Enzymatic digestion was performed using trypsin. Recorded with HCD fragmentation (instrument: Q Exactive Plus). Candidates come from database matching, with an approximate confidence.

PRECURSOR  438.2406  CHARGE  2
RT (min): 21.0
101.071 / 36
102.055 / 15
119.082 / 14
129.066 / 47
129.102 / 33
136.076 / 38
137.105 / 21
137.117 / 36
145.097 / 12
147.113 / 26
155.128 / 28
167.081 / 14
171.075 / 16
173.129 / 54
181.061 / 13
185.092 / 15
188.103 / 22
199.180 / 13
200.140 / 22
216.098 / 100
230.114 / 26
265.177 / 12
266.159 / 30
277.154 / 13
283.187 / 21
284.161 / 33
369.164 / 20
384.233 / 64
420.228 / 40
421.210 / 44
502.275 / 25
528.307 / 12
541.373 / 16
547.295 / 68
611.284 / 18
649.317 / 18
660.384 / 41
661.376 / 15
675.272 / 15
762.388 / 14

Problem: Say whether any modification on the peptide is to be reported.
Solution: Yes. Modification entry: a heavy SILAC label on K7.

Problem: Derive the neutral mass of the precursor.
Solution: A neutral mass of 874.467 Da follows from (m/z − 1.00728) × 2.

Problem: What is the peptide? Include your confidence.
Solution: TNIYTQK[Label:13C(6)15N(2)], almost certain, 99%

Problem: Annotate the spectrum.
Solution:
* 101.071 = Imm-Q
* 136.076 = Imm-Y
* 137.117 = y1-H2O
* 155.128 = y1
* 188.103 = a2
* 216.098 = b2
* 265.177 = y2-H2O
* 266.159 = y2-NH3
* 283.187 = y2
* 384.233 = y3
* 547.295 = y4
* 660.384 = y5

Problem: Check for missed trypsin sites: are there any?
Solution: Count: 0.

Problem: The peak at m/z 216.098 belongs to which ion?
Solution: m/z 216.098 is b2: the first 2 residues (TN), charge 1+.